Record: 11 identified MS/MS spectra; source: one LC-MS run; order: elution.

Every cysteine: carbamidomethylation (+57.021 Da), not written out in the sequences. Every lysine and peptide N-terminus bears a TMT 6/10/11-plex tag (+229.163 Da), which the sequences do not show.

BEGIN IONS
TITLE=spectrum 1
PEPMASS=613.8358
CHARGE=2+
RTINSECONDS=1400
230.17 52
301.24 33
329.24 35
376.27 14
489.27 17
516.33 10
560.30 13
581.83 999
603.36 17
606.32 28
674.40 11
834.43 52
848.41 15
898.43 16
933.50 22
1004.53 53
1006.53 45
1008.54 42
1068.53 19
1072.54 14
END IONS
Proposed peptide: VCASGM(ox)K
Match confidence: 0.90
Peak annotations:
tag ion 230.17
a1 301.24
b1 329.24
y1 376.27
b2 489.27
y3-CH4SO 516.33
b3 560.30
precursor-CH4SO^2+ 581.83
y4-CH4SO 603.36
y5-CH4SO 674.40
y6-CH4SO 834.43
y6 898.43

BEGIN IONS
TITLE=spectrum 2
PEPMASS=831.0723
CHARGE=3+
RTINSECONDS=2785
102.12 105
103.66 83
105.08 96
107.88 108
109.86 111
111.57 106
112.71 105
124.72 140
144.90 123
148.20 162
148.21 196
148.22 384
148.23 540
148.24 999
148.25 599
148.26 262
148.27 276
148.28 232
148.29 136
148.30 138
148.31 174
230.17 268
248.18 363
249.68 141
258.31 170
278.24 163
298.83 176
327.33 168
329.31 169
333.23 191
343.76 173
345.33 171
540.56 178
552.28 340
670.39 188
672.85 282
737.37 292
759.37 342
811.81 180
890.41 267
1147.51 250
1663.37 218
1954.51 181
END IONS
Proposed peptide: RLDGESSELQEQMAEQQQR
Match confidence: 0.90
Peak annotations:
tag ion 230.17
b8^2+ 552.28
b10^2+ 672.85
b11^2+ 737.37
y6 759.37
y7 890.41
y9 1147.51

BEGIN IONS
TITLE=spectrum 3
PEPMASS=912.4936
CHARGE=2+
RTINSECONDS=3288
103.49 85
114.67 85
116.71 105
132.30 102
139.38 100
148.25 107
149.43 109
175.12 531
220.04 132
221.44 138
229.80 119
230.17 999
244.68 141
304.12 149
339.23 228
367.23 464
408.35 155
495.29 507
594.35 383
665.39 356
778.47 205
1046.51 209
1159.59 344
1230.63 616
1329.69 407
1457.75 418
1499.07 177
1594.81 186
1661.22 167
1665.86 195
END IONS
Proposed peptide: HQVALGLIESEQDR
Match confidence: 0.90
Peak annotations:
y1 175.12
tag ion 230.17
a1 339.23
b1 367.23
b2 495.29
b3 594.35
b4 665.39
b5 778.47
y9 1046.51
y10 1159.59
y11 1230.63
y12 1329.69
y13 1457.75

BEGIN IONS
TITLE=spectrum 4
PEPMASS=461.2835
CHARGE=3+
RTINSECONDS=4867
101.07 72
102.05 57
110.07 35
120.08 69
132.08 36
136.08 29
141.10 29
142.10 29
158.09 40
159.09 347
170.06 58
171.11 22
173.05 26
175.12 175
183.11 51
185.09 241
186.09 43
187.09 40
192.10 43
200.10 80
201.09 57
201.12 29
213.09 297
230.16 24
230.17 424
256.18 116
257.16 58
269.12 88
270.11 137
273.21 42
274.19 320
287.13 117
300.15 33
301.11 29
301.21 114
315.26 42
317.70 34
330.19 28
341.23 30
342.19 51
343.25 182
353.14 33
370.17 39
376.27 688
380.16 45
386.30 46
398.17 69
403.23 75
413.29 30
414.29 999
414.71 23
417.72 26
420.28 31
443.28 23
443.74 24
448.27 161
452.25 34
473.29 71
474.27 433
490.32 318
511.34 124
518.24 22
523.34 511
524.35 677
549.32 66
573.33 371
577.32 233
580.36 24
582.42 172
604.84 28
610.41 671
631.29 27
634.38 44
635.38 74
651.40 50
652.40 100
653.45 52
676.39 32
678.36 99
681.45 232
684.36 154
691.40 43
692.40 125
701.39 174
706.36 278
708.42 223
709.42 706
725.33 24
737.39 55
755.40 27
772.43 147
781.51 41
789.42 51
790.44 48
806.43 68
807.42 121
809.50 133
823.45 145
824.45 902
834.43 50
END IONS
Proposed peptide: LAPVAQVAEVR
Match confidence: 0.99
Peak annotations:
Imm-Q 101.07
Imm-E 102.05
y1-NH3 158.09
y1 175.12
tag ion 230.17
y2-H2O 256.18
y2-NH3 257.16
y2 274.19
VAE internal 300.15
a1 315.26
y6-H2O^2+ 342.19
b1 343.25
a2 386.30
y3 403.23
b2 414.29
y4 474.27
b3 511.34
y5 573.33
a4 582.42
b4 610.41
a5 653.45
b5 681.45
y6-NH3 684.36
y6 701.39
y7-NH3 755.40
y7 772.43
a6 781.51
b6 809.50

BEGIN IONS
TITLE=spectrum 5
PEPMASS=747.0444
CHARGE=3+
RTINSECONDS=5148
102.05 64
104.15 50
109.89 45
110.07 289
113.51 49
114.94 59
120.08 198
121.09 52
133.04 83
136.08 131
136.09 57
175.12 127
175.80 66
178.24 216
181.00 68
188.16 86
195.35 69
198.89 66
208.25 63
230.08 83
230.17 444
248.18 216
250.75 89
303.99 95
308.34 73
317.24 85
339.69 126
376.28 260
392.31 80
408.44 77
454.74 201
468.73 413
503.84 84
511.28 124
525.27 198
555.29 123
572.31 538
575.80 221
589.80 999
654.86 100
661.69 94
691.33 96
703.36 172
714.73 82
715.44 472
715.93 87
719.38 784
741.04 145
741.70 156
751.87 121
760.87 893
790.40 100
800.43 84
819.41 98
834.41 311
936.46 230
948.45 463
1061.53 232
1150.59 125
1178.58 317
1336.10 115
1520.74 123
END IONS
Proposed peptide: RYEEELEINDFPQTAR
Match confidence: 0.99
Peak annotations:
Imm-E 102.05
Imm-F 120.08
Imm-Y 136.08
y1 175.12
ND internal 230.08
tag ion 230.17
b3^2+ 339.69
b5^2+ 468.73
b6^2+ 525.27
y5-NH3 555.29
y5 572.31
b7^2+ 589.80
b9^2+ 703.36
y6 719.38
precursor-H2O^3+ 741.04
b10-H2O^2+ 751.87
b10^2+ 760.87
b4-NH3 790.40
y7 834.41
b5 936.46
y8 948.45
y9 1061.53
a7 1150.59
b7 1178.58
b10 1520.74

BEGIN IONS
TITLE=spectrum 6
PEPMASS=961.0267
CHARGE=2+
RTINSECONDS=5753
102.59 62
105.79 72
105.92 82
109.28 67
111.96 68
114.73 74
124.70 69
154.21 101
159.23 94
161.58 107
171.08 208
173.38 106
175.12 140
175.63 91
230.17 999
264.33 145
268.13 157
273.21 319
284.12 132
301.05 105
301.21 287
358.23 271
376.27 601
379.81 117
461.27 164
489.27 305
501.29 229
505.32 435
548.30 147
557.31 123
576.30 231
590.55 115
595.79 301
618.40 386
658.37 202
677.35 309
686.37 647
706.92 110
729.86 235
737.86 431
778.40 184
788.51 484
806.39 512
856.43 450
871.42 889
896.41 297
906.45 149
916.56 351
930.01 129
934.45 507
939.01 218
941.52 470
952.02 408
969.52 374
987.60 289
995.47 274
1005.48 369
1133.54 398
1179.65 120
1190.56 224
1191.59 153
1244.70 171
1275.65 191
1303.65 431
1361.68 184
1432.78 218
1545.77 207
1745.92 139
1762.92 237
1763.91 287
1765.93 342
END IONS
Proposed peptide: AGMSTEQAQGLLEK
Match confidence: 0.99
Peak annotations:
tag ion 230.17
a1 273.21
b1 301.21
b2 358.23
y1 376.27
a3 461.27
b3 489.27
y2 505.32
a4 548.30
b4 576.30
y3 618.40
b5 677.35
a6 778.40
y5 788.51
b6 806.39
a7 906.45
y6 916.56
b7 934.45
precursor-H2O^2+ 952.02
y7 987.60
b8 1005.48
b9 1133.54
b10 1190.56
y9 1244.70
a11 1275.65
b11 1303.65
y11 1432.78
b13 1545.77

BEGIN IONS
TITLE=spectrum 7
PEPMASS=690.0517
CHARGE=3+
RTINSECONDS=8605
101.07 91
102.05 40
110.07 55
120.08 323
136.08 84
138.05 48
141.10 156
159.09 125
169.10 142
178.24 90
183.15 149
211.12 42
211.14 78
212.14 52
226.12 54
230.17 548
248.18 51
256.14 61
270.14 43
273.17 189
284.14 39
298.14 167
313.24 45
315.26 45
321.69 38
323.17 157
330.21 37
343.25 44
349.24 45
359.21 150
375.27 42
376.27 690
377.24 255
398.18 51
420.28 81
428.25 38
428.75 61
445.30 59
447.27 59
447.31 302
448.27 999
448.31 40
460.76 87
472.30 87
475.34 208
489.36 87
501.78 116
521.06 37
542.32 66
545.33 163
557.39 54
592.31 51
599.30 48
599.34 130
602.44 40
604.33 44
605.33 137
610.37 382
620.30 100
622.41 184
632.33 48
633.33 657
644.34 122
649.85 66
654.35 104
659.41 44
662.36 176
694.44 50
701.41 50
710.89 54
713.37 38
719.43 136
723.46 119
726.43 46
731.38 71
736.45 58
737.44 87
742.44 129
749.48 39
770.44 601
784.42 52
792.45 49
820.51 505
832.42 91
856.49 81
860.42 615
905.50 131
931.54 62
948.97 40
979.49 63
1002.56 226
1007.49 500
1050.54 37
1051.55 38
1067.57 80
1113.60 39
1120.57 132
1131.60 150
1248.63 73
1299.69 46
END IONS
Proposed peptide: LEGDSEFLQPLYAK
Match confidence: 0.99
Peak annotations:
Imm-Q 101.07
Imm-E 102.05
Imm-F 120.08
Imm-Y 136.08
tag ion 230.17
a1 315.26
b1 343.25
y1 376.27
y2 447.31
b2 472.30
y3 610.37
b4 644.34
b5-H2O 713.37
y4 723.46
b5 731.38
y5 820.51
a6 832.42
b6 860.42
y6-NH3 931.54
a7 979.49
b7 1007.49
b8 1120.57
b9 1248.63

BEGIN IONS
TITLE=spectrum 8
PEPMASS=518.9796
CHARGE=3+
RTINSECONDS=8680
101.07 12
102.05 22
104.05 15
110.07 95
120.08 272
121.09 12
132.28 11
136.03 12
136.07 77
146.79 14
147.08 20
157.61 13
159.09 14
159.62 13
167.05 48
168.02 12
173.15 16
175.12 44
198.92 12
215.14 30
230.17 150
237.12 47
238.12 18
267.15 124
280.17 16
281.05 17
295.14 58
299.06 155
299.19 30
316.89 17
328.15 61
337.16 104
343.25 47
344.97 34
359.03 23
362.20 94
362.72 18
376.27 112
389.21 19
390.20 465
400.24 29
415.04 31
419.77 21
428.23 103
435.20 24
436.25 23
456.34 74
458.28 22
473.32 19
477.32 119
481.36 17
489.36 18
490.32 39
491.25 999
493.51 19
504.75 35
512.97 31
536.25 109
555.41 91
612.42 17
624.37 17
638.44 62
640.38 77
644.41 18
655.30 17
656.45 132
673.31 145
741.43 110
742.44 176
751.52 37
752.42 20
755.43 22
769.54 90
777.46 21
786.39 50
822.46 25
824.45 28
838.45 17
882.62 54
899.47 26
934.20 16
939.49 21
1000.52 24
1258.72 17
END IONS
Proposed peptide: ILVTLLHTMER
Match confidence: 0.99
Peak annotations:
Imm-E 102.05
Imm-M 104.05
Imm-H 110.07
y1 175.12
tag ion 230.17
y5-H2O^2+ 328.15
y5^2+ 337.16
b1 343.25
y3 435.20
b2 456.34
precursor-H2O^3+ 512.97
y4 536.25
b3 555.41
b4-H2O 638.44
y5-H2O 655.30
b4 656.45
y5 673.31
b5-H2O 751.52
b5 769.54
y6 786.39
b6 882.62
y7 899.47
y8 1000.52

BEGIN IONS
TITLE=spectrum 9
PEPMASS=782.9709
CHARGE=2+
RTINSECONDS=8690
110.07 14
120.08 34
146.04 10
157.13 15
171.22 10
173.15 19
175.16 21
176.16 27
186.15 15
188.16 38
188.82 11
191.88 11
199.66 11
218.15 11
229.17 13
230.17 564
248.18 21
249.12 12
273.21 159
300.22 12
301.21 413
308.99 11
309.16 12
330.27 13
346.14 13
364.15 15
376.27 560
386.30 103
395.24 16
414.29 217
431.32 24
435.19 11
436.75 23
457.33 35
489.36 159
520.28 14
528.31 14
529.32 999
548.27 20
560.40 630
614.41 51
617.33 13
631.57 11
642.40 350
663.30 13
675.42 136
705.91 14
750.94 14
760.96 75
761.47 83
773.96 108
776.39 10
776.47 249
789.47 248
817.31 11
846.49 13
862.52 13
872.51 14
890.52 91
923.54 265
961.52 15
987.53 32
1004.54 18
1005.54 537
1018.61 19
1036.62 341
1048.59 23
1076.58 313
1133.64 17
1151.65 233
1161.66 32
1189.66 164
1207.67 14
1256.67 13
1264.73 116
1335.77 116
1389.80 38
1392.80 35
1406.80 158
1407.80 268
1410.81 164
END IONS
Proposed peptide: AIDLFTDAIK
Match confidence: 0.99
Peak annotations:
Imm-F 120.08
tag ion 230.17
FT internal 249.12
a1 273.21
b1 301.21
FTD-H2O internal 346.14
FTD internal 364.15
y1 376.27
a2 386.30
b2 414.29
FTDA internal 435.19
y2 489.36
b3 529.32
y3 560.40
a4 614.41
b4 642.40
y4 675.42
a5 761.47
precursor-H2O^2+ 773.96
y5 776.47
b5 789.47
a6 862.52
b6-H2O 872.51
b6 890.52
y6 923.54
b7-H2O 987.53
b7 1005.54
y7-H2O 1018.61
y7 1036.62
a8 1048.59
b8 1076.58
y8-H2O 1133.64
y8 1151.65
a9 1161.66
b9 1189.66
y9 1264.73

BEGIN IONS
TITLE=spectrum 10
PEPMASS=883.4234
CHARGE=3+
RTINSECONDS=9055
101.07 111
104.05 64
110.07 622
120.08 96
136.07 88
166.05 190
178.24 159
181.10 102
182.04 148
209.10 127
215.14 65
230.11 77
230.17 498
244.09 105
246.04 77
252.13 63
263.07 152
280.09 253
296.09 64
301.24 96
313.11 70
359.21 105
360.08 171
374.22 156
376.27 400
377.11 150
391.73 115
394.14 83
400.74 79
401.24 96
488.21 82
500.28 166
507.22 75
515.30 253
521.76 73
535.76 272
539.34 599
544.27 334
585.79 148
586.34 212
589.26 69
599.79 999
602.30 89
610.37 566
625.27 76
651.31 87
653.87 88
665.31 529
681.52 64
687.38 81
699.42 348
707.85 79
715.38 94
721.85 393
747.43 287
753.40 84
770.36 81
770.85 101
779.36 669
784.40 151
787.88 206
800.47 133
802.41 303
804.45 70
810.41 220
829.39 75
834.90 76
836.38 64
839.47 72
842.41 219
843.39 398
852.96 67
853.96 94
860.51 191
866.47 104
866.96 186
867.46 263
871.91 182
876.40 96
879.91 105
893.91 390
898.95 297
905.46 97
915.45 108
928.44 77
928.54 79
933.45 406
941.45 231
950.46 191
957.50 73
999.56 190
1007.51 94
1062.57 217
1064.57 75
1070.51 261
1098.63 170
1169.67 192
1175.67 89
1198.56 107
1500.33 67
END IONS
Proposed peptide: EENLSMHQMLDQTLLELNNM(ox)
Match confidence: 0.99
Peak annotations:
Imm-Q 101.07
Imm-M 104.05
Imm-H 110.07
y1 166.05
TL internal 215.14
QT internal 230.11
tag ion 230.17
EN internal 244.09
y2-NH3 263.07
y2 280.09
b1 359.21
y3-NH3 377.11
y3 394.14
QMLD internal 488.21
y4 507.22
b7^2+ 535.76
b8^2+ 599.79
b3 602.30
b9^2+ 665.31
a4 687.38
b4 715.38
b10^2+ 721.85
b11-H2O^2+ 770.36
b11-NH3^2+ 770.85
b11^2+ 779.36
b5-H2O 784.40
b5 802.41
b12^2+ 843.39
b13^2+ 893.91
a6 905.46
b6-H2O 915.45
b6 933.45
b14-H2O^2+ 941.45
b14^2+ 950.46
b7 1070.51
b8 1198.56

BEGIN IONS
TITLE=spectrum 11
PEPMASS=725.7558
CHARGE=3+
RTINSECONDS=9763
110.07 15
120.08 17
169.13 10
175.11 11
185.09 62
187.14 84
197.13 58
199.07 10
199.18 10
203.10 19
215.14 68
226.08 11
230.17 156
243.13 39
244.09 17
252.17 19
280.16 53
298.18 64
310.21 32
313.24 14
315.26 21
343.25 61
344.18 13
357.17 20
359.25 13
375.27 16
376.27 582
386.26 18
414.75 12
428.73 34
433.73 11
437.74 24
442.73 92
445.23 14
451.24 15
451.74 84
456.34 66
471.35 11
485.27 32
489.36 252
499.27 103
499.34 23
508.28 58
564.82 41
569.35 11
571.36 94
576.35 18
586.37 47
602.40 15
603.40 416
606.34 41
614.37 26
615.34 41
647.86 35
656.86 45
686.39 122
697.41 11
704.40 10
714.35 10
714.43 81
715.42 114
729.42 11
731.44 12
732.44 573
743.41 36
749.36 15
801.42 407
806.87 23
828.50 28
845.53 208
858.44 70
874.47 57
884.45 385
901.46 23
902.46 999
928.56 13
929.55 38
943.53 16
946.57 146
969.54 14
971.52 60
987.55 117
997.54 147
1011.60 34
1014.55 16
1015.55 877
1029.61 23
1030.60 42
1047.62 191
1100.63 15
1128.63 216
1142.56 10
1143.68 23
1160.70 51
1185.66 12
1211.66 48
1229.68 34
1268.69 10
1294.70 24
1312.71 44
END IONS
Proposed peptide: ILDDDTIITTLENLK
Match confidence: 0.99
Peak annotations:
TT-CO internal 175.11
TT-H2O internal 185.09
TI-CO internal 187.14
TI-H2O internal 197.13
TT internal 203.10
TI internal 215.14
EN-H2O internal 226.08
tag ion 230.17
LE internal 243.13
EN internal 244.09
a1 315.26
b1 343.25
TLE internal 344.18
LEN internal 357.17
y1-NH3 359.25
y1 376.27
y5-NH3^2+ 414.75
TTLE internal 445.23
b2 456.34
y2-H2O 471.35
y2 489.36
b3 571.36
y3-NH3 586.37
y3 603.40
b4 686.39
y4-H2O 714.43
y4-NH3 715.42
y4 732.44
b5 801.42
y5-NH3 828.50
y5 845.53
a6 874.47
b6-H2O 884.45
b6 902.46
y6-H2O 928.56
y6-NH3 929.55
y6 946.57
a7 987.55
b7-H2O 997.54
b7 1015.55
y7-H2O 1029.61
y7-NH3 1030.60
y7 1047.62
a8 1100.63
b8 1128.63
y8-NH3 1143.68
y8 1160.70
b9-H2O 1211.66
b9 1229.68
b10-H2O 1312.71

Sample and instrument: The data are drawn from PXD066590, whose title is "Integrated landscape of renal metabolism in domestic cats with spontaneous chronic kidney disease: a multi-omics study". The material is from Felis catus. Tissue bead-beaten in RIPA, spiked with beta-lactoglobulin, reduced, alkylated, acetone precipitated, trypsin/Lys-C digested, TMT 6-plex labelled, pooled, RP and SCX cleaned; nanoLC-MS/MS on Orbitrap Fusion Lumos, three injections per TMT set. The sample: material: kidney cortex. Protein cleavage by trypsin. MS instrument: Orbitrap Fusion Lumos.